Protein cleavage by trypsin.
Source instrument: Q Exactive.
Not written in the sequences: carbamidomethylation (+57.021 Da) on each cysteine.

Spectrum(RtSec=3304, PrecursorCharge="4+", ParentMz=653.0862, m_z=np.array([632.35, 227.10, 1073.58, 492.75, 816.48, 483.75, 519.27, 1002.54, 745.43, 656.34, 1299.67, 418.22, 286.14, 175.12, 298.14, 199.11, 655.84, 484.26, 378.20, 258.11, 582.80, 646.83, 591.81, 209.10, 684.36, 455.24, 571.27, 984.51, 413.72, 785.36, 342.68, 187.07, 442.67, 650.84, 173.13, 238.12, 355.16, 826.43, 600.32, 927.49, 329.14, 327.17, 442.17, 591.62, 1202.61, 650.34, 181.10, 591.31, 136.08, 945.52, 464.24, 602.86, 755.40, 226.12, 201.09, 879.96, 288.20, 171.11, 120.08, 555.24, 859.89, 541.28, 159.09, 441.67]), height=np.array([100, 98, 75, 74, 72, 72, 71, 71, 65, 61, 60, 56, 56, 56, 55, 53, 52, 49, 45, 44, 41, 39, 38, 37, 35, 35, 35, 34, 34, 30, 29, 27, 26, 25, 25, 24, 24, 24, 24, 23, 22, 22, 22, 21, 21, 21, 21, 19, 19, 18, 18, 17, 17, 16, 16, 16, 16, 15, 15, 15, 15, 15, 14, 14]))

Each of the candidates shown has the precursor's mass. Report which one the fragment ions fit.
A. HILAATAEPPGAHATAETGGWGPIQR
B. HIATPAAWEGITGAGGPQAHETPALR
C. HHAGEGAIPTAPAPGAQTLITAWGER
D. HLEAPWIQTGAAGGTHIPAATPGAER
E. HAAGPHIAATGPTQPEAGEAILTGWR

Option E. Matching the b and y ions to the spectrum gives 3 for A, 3 for B, 3 for C, 2 for D and 28 for E.

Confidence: very strong, 99%
Ion assignments: W immonium 159.09; int PT-CO 171.11; y1 175.12; int PT-H2O 181.10; int GE 187.07; int PT 199.11; int EA 201.09; b2 209.10; int QP 226.12; int PE 227.10; int EAG 258.11; b6²⁺ 286.14; int PEA 298.14; int PTQ 327.17; int AGEA 329.14; b7²⁺ 342.68; int QPE 355.16; b8²⁺ 378.20; b9²⁺ 413.72; y3 418.22; b10-H2O²⁺ 455.24; b10²⁺ 464.24; b11-H2O²⁺ 483.75; b11-H2O²⁺ M+1 484.26; b11²⁺ 492.75; y4 519.27; b12²⁺ 541.28; int PEAGEA 555.24; b6 571.27; b13-H2O²⁺ 582.80; b13²⁺ 591.81; y5 632.35; b14-H2O²⁺ 646.83; y12²⁺ 650.34; y12²⁺ M+1 650.84; b14²⁺ 655.84; b14²⁺ M+1 656.34; b7 684.36; y6 745.43; b8 755.40; y7 816.48; b9 826.43; b10 927.49; y8 945.52; b11 984.51; y9 1002.54; y10 1073.58; y11 1202.61; y12 1299.67